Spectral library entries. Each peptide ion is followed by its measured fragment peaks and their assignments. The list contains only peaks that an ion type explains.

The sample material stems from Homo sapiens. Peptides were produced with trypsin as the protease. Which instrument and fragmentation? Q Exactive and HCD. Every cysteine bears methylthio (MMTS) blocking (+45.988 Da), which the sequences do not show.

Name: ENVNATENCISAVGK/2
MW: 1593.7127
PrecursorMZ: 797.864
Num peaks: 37
129.103 17 y1-H2O
130.087 5 y1-NH3
147.113 10 y1
158.092 4 NA-CO internal
186.087 9 NA internal
186.124 15 y2-H2O
204.135 74 y2
214.119 21 NV internal
216.099 7 a2
226.082 43 b2-H2O
227.066 7 b2-NH3
244.093 100 b2
285.156 5 VNA internal
303.203 27 y3
315.166 5 a3
325.151 25 b3-H2O
343.161 17 b3
374.240 18 y4
439.194 13 b4-H2O
440.179 7 b4-NH3
457.205 4 b4
461.273 35 y5
510.232 20 b5-H2O
528.241 10 b5
574.356 8 y6
611.279 4 b6-H2O
612.265 4 b6-NH3
723.355 11 y7
837.398 23 y8
948.421 5 y9-H2O
966.436 30 y9
1050.458 5 y10-NH3
1067.487 51 y10
1138.526 28 y11
1235.550 10 y12-NH3
1252.570 39 y12
1351.636 8 y13
Confidence: 0.99

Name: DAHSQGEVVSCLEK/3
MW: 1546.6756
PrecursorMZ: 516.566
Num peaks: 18
110.072 37 imm(H)
129.102 78 y1-H2O
130.086 27 y1-NH3
147.113 58 y1
187.072 14 b2
258.145 22 y2-H2O
276.155 21 y2
324.131 17 b3
354.633 12 b7-NH3++
389.240 13 y3
538.235 17 y4
539.223 21 b5
596.241 21 b6
625.269 100 y5
724.336 61 y6
725.278 79 b7
823.396 22 y7
824.347 34 b8
Confidence: 0.99